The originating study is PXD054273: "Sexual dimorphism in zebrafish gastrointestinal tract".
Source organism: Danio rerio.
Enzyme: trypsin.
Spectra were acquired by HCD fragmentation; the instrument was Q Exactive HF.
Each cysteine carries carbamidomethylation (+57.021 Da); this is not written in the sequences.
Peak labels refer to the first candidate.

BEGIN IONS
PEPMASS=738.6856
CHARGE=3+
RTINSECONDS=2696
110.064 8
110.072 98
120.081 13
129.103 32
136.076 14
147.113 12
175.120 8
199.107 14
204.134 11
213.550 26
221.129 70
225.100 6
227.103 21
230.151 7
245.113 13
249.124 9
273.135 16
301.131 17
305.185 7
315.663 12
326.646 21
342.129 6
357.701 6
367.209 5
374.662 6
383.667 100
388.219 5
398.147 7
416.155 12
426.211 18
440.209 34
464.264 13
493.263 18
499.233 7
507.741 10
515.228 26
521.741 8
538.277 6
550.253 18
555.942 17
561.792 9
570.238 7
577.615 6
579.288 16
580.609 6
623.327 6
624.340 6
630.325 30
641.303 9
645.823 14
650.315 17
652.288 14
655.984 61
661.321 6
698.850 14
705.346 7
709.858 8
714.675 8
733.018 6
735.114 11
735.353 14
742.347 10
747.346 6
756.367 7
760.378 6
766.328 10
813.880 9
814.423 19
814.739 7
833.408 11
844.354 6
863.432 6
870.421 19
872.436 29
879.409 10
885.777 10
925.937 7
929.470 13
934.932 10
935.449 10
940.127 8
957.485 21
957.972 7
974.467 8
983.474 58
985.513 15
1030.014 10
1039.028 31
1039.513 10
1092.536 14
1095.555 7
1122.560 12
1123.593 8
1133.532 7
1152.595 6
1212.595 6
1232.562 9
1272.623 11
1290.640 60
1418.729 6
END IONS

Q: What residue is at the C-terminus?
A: R = arginine.

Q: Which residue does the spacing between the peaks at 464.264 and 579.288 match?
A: Subtraction gives 115.024, which matches the residue mass of aspartate (D) (115.027).

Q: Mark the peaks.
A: 110.072 (imm. H) | 120.081 (imm. F) | 175.120 (y1) | 221.129 (a2) | 249.124 (b2) | 464.264 (y4) | 493.263 (y9(2+)) | 561.792 (y10(2+)) | 570.238 (int. PELDD) | 579.288 (y5) | 630.325 (y11(2+)) | 655.984 (y17(3+)) | 661.321 (y6-NH3) | 698.850 (y12(2+)) | 733.018 (precursor-NH3(3+)) | 756.367 (y13(2+)) | 813.880 (y14(2+)) | 870.421 (y15(2+)) | 872.436 (y8) | 925.937 (y16-H2O(2+)) | 934.932 (y16(2+)) | 974.467 (y17-H2O(2+)) | 983.474 (y17(2+)) | 985.513 (y9) | 1122.560 (y10)

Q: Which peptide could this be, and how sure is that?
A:
#1 TFPELDDHHHLGHVDAAFR (99%)
Another precursor seems to contribute: HYDVHNLYGLSHTKPTYDALHSTTGK [z=4] - 147.113 (y1) | 204.134 (y2) | 301.131 (b2) | 416.155 (b3) | 515.228 (b4) | 652.288 (b5) | 766.328 (b6) | 879.409 (b7) | 929.470 (y9) | 1092.536 (y10) | 1290.640 (y12) | 1418.729 (y13)